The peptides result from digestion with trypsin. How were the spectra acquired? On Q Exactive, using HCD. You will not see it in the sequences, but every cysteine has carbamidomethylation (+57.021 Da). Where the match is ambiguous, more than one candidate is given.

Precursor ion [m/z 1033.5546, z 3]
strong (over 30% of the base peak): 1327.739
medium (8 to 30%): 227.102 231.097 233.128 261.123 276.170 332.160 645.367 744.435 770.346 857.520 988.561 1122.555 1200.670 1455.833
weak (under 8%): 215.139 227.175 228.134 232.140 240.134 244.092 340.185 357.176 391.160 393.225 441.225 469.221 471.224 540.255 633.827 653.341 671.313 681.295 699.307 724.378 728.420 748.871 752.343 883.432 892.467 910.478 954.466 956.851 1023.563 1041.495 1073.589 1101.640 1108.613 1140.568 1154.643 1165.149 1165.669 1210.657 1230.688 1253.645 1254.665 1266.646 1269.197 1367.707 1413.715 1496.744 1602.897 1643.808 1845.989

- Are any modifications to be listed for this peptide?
  No, none to report.

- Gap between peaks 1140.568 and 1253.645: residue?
  Gap: 113.077 | Match: leucine or isoleucine (L/I) | Residue mass: 113.084

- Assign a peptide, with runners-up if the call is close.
  TEPYAHALASVINEFKPEIMLVGATAIGR [99%]

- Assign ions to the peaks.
  1327.74 → y13
645.37 → y7
988.56 → y10
744.44 → y8
231.10 → b2
276.17 → int FK
332.16 → int PYA
1122.56 → b11-H2O
1200.67 → y23++
261.12 → int PY
227.10 → int EP
857.52 → y9
233.13 → int PY-CO
770.35 → b7
1455.83 → y14
244.09 → int NE
540.26 → int PYAHA
1101.64 → y11
1496.74 → b14
699.31 → b6
1269.20 → y24++
1643.81 → b15
954.47 → b9
340.19 → int PEI
883.43 → b8
1253.65 → b12
228.13 → int IN
391.16 → int NEF
1165.15 → y22++
357.18 → int INE
1140.57 → b11
728.42 → y14++
752.34 → b7-H2O
1108.61 → y21++
1845.99 → y17
956.85 → y27+++
232.14 → y2
1602.90 → y15
1041.50 → b10
469.22 → int PYAH
471.22 → int PEIM
653.34 → int PYAHAL
393.23 → int AHAL
1230.69 → y12
748.87 → b14++
681.30 → b6-H2O
671.31 → a6